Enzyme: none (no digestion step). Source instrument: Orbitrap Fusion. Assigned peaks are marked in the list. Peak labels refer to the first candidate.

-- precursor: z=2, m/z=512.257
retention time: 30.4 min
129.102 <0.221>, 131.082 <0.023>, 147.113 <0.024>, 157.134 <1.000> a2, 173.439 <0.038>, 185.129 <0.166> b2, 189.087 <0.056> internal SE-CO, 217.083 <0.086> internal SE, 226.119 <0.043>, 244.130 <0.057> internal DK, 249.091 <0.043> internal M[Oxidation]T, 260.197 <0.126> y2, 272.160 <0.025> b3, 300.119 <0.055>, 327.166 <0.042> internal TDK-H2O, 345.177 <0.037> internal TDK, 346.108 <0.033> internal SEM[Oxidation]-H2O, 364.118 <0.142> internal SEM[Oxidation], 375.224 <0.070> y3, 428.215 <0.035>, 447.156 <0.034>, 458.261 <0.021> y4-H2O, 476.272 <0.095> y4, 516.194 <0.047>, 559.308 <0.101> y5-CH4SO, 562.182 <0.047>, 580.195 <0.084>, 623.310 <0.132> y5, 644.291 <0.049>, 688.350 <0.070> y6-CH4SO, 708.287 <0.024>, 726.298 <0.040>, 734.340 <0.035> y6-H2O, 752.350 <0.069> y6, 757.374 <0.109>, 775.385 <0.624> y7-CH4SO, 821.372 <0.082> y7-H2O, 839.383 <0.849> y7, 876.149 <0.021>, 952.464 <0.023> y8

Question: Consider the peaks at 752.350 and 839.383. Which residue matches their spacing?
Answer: That is a gap of 87.033, so it matches serine (S) (residue mass 87.032).

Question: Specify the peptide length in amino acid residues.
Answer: 9 residues.

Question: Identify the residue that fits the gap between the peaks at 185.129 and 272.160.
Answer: The match is serine (S): gap 87.031, residue mass 87.032.

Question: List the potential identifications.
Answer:
1. AISEM[Oxidation]TDKL (99%)

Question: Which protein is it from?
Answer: ADP-ribosylation factor 4 (ARF4, P18085), residues 135 to 143.

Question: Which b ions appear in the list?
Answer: b2 and b3.

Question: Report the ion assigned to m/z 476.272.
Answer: The ion y4 accounts for m/z 476.272: the last 4 residues (TDKL), charge 1+.

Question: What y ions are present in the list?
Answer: y2, y3, y4, y5, y6, y7 and y8.